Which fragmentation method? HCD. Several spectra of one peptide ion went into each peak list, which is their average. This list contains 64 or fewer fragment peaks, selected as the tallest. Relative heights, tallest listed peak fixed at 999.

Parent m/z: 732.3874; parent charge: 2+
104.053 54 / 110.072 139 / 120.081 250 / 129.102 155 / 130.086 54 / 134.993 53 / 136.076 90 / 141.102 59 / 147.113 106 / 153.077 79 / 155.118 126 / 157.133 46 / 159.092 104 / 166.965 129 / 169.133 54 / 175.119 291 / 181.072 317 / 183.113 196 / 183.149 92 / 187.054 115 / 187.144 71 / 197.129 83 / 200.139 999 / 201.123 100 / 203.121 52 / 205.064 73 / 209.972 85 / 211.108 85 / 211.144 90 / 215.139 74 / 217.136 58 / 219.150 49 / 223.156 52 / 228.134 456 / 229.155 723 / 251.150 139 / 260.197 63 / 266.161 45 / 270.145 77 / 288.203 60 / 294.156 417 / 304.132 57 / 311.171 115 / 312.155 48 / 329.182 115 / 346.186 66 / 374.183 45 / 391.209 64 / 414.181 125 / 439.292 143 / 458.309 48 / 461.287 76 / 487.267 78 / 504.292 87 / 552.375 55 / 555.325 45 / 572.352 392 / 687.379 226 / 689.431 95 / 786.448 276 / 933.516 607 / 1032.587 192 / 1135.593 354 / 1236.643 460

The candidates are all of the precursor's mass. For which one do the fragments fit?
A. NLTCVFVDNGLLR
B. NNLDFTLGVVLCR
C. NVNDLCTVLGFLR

Answer: A

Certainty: very strong, 99%
Assignments: immonium F (120.081) | y1 (175.119) | internal-TC-H2O (187.054) | internal-LT-CO (187.144) | internal-LT-H2O (197.129) | a2 (200.139) | internal-TC (205.064) | b2-NH3 (211.108) | internal-LT (215.139) | b2 (228.134) | y2 (288.203) | internal-TCV (304.132) | b3-H2O (311.171) | b3-NH3 (312.155) | b3 (329.182) | b4-H2O (414.181) | y4 (458.309) | y5-NH3 (555.325) | y5 (572.352) | y6 (687.379) | y7 (786.448) | y8 (933.516) | y9 (1032.587) | y10 (1135.593) | y11 (1236.643)